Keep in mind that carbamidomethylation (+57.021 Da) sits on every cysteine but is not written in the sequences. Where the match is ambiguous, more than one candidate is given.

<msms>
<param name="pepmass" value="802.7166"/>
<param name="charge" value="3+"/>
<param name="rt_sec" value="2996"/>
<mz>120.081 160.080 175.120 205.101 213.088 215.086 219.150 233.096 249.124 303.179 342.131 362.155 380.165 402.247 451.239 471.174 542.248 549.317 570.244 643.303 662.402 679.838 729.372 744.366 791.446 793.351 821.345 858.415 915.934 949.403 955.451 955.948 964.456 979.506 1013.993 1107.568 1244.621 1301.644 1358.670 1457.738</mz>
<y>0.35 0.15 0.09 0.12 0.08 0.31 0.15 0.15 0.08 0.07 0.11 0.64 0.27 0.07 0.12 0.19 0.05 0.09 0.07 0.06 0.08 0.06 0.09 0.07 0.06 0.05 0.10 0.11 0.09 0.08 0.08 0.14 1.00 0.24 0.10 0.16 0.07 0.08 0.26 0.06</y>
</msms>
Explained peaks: 175.12 (y1+ +R), 303.18 (y2+ +Q), 402.25 (y3+ +V), 549.32 (y4+ +F), 662.40 (y5+ +L), 791.45 (y6+ +E), 979.51 (y8+ +GM), 1107.57 (y9+ +Q), 1244.62 (y10+ +H), 1301.64 (y11+ +G), 1358.67 (y12+ +G), 679.84 (y12++), 1457.74 (y13+ +V), 729.37 (y13++), 858.42 (y15++ +EE), 915.93 (y16++ +D), 964.46 (y17++ +P), 1013.99 (y18++ +V), 233.10 (b2+ +MT), 380.17 (b3+ +F), 949.40 (b8+), 955.45 (y17-H2O++), 955.95 (y17-NH3++), 215.09 (b2-H2O+), 362.16 (b3-H2O+), 205.10 (a2+), 213.09 (internal PD), 249.12 (internal TF), 342.13 (internal PDE), 471.17 (internal PDEE), 570.24 (internal PDEEV), 120.08 (Imm-F)
Call: MTFVPDEEVGGHQGMELFVQR
How sure: confident, 99%
Formula: C105H160N28O33S2 | Calculated mass: 2405.1144 Da | Source protein: Aminoacylase-1 (ACY1, Q03154) | Residues: 141-161

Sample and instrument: The sample is from Homo sapiens. Fragmentation = HCD.